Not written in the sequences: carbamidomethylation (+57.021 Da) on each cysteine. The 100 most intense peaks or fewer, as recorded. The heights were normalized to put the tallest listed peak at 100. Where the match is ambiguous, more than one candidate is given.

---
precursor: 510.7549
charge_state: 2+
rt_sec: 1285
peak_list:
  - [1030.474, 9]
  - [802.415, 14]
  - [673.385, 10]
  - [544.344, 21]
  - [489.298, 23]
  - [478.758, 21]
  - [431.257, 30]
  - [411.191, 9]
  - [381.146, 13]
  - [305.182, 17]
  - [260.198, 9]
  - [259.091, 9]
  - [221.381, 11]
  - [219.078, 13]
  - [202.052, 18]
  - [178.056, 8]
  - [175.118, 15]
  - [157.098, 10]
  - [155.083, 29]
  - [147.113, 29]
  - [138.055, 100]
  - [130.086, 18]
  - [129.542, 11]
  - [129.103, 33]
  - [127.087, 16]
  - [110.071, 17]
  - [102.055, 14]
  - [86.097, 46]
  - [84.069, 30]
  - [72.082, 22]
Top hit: AM[Oxidation]EELGNLK
Confidence: near certain
Other contenders: none in contention
Modified residues: oxidation on M2; Chemical formula: C42H73N11O16S; Mass error: -0.5 ppm; Bonds covered: 6 of 8; Observed mass: 1019.495 Da
Ions assigned:
- imm(L/I), 86.097
- y1-H2O+, 129.103
- y4+, 431.257
- b2-CH4SO+, 155.083
- y1+, 147.113
- p-CH4SO++, 478.758
- y5+, 544.344
- y1-NH3+, 130.086
- imm(E), 102.055
- y7+, 802.415
- b2+, 219.078
- y6+, 673.385
- y2+, 260.198

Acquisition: Species listed for the study: Streptococcus pneumoniae TIGR4 and Streptococcus pneumoniae D39. Sample details: strain: TIGR4; genotype: wild type; material: cell lysate; extract: size-exclusion fractions 4-5, >10 kDa, SDS-PAGE band. Digest: trypsin. Note that the instrument was Q Exactive HF.